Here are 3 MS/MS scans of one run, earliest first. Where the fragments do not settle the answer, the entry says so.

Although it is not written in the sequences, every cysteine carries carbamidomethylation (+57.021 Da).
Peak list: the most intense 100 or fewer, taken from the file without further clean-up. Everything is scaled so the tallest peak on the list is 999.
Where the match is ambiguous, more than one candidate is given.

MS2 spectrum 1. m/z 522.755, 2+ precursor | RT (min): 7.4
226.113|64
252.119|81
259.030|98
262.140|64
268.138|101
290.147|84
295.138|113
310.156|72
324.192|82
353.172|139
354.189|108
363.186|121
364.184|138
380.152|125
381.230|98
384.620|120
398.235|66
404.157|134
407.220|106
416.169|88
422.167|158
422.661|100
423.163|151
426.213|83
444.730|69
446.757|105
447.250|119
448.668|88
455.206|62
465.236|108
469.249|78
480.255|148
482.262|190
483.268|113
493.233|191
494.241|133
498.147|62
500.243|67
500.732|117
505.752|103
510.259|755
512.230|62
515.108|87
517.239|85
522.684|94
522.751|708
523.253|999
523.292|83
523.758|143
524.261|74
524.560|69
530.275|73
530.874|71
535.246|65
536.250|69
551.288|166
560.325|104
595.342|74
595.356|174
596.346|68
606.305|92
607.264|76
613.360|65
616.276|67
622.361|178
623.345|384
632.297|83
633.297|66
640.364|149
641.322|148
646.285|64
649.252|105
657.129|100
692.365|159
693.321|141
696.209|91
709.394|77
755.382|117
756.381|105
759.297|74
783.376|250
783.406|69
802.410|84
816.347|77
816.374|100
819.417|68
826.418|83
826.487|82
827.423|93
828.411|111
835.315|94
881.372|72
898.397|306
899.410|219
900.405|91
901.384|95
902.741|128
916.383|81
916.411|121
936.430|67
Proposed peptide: ERLE[-18.0106]LCDK - tentative; or E[-18.0106]RLELCDK - doubtful
The site of the modification is ambiguous.
Fragment assignments for the first candidate: y2+ 262.140; y3+ 422.167; y4+ 535.246; y5+ 646.285; b4+ 510.259; b5+ 623.345; b6+ 783.376; b7+ 898.397; y3-H2O+ 404.157; y4-H2O+ 517.239; b2-H2O+ 268.138; b3-H2O+ 381.230; b4-NH3+ 493.233; b7-NH3+ 881.372; a6+ 755.382; b4-NH3+ iso1 494.241; a6+ iso1 756.381

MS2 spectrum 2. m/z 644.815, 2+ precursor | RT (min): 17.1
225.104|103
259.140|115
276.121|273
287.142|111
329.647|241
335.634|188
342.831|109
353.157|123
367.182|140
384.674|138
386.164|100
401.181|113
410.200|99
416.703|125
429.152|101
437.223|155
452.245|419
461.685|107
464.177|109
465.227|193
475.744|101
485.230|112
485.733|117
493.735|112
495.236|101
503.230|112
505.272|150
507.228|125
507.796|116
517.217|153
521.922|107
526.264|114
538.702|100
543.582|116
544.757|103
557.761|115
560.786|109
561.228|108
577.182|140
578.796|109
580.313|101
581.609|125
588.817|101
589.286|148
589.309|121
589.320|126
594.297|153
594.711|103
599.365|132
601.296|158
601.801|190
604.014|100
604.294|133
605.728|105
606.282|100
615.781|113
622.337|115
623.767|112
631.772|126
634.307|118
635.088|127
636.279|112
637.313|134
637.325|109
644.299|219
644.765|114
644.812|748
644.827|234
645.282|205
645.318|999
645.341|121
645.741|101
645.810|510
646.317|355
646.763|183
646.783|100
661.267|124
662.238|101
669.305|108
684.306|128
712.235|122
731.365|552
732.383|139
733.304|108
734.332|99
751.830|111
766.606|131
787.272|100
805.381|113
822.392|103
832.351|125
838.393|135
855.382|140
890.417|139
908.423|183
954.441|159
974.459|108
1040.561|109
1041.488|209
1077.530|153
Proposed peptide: D[-18.0106]LGLAQDSATSTK - doubtful
Fragment assignments: y6+ 594.297; y9+ 908.423; b5+ 452.245; b6+ 580.313; b10+ 954.441; b11+ 1041.488; y9-H2O+ 890.417; precursor++ 644.812; precursor++ iso1 645.318

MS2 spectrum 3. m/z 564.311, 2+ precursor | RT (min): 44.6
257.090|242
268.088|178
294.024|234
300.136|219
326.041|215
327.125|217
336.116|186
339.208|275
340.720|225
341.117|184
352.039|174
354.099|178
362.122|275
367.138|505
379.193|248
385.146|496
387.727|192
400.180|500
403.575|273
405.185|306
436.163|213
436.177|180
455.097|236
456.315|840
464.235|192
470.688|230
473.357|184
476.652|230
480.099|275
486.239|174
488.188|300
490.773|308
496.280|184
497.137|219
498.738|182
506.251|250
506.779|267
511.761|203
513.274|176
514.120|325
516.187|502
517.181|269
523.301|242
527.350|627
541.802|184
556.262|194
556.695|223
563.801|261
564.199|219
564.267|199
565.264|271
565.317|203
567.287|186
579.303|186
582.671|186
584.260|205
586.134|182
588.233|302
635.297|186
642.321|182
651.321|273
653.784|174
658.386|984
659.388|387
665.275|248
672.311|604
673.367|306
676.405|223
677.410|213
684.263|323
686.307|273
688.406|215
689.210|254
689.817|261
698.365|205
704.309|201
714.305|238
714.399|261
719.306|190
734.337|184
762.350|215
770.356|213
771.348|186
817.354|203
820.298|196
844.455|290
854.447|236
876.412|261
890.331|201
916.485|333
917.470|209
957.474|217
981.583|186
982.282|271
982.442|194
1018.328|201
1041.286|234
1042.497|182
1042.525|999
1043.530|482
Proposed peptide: IT[-18.0106]SWMAPIVK - doubtful; or ITS[-18.0106]WMAPIVK - doubtful
The site of the modification is ambiguous.
Fragment assignments for the first candidate: y4+ 456.315; y5+ 527.350; y6+ 658.386; y7+ 844.455; b6+ 672.311; y6+ iso1 659.388

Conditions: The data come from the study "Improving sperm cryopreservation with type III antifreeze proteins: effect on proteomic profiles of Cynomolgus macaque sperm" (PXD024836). Washed sperm were sonicated in lysis buffer, and protein was quantified by BCA and digested with trypsin. Peptides were separated on a 25 cm C18 column with a nanoElute UHPLC and analysed label-free on a timsTOF Pro in PASEF mode. Recorded for this sample: organism: Macaca fascicularis; material: sperm. Peptides were produced with trypsin as the protease. The spectra were recorded on timsTOF Pro.